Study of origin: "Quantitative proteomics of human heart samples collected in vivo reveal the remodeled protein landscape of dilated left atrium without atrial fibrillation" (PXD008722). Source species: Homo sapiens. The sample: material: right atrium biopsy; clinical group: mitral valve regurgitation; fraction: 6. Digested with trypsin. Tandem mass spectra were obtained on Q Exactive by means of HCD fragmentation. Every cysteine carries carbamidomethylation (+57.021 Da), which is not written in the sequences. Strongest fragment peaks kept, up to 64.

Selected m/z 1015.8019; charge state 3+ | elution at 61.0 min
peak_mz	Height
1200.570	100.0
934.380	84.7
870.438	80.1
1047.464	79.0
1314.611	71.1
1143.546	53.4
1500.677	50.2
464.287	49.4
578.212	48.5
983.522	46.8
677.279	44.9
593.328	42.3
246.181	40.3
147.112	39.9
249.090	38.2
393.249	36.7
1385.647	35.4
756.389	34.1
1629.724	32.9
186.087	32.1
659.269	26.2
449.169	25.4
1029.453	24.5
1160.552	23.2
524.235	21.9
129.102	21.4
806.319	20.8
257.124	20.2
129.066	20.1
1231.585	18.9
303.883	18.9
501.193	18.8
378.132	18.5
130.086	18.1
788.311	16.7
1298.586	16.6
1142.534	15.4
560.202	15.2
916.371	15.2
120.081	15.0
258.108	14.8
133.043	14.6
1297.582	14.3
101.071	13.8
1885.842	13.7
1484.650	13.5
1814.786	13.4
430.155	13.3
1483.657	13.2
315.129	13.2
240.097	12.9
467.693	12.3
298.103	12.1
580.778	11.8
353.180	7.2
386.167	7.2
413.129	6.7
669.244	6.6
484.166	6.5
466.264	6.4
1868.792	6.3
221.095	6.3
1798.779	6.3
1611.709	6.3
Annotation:
ion	m/z
imm. Q	101.07
imm. F	120.08
AG internal	129.07
y1-18	129.10
y1-17	130.09
imm. C(cam)	133.04
y1	147.11
GQ internal	186.09
a2	221.10
EQ-18 internal	240.10
y2	246.18
b2	249.09
AGQ internal	257.12
EQ internal	258.11
GQE internal	315.13
b3	378.13
AGQE internal	386.17
y3	393.25
GQED internal	430.16
b4	449.17
y4	464.29
b5-18	560.20
b5	578.21
y5	593.33
b6-18	659.27
b6	677.28
y6	756.39
b7-18	788.31
b7	806.32
y7	870.44
b8-18	916.37
b8	934.38
y8	983.52
b9-18	1029.45
b9	1047.46
b10-18	1142.53
y9	1143.55
b10	1160.55
y10	1200.57
b11	1231.59
y11-17	1297.58
y11-17 isotope	1298.59
y11	1314.61
y12	1385.65
y13-17	1483.66
y13-17 isotope	1484.65
y13	1500.68
y14-18	1611.71
y14	1629.72
y16	1814.79
y17-17	1868.79
y17	1885.84
Assignment: M(+15.99)TEAEVEQLLAGQEDANGCINYEAFVK
Assignment confidence: 99%
Next best: none
Chemical formula: C129H201N33O48S2 | Calculated monoisotopic mass: 3044.3743 Da | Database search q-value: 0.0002 | Organism: Homo sapiens | Measured neutral mass: 3044.384 Da | Order not fixed by the main ion series: M1-T2, G12-Q13